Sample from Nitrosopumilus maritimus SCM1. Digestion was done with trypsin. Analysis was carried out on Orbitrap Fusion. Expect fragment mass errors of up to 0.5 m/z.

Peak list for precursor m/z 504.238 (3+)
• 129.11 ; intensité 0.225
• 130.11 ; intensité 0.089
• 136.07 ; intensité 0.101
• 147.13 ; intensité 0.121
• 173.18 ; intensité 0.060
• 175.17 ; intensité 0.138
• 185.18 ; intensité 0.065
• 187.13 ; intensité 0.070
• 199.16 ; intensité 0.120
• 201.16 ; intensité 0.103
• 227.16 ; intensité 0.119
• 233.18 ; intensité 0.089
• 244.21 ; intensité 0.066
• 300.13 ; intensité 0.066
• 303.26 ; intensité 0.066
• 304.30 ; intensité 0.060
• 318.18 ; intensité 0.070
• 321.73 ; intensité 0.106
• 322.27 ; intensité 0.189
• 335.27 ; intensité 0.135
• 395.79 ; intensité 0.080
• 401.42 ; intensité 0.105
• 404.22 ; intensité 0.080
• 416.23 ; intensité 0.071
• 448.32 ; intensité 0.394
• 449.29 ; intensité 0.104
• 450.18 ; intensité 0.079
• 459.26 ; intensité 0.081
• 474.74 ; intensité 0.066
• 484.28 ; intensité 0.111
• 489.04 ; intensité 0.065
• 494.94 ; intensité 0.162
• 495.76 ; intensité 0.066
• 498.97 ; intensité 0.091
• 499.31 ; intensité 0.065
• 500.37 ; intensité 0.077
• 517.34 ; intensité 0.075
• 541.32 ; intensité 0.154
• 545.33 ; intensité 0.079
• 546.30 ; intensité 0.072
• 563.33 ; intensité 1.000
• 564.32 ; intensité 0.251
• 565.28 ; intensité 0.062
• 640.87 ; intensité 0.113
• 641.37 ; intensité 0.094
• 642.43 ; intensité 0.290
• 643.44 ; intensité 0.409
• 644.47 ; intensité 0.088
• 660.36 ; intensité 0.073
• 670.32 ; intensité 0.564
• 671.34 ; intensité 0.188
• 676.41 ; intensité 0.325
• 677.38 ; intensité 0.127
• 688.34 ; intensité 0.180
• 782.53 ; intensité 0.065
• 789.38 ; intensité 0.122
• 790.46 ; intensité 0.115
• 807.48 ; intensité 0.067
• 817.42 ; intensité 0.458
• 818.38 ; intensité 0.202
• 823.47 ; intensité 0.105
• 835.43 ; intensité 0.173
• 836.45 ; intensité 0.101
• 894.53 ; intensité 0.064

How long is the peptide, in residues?
12 amino acid residues.

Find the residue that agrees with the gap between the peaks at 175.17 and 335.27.
Spacing 160.10 -> cysteine (C) with carbamidomethylation, residue mass 160.03.

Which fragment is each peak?
175.17 = y1 +R | 335.27 = y2 +C[+57.0215] | 448.32 = y3 +L | 563.33 = y4 +D | 676.41 = y5 +L | 823.47 = y6 +F | 640.87 = y10^2 | 688.34 = b6 | 835.43 = b7 +F | 474.74 = b8^2 +L | 545.33 = y4-H2O | 484.28 = b4-H2O | 541.32 = b5-H2O | 670.32 = b6-H2O | 817.42 = b7-H2O | 449.29 = y3 13C | 564.32 = y4 13C | 671.34 = b6-H2O 13C | 677.38 = y5 13C | 818.38 = b7-H2O 13C | 836.45 = b7 13C

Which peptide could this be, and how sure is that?
ETDRGEFLDLC[+57.0215]R
Confidence in the match: almost certain, 99%
Competing matches: nothing close

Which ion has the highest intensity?
m/z 563.33 is identified as y4, representing the last 4 residues (DLCR), charge 1+.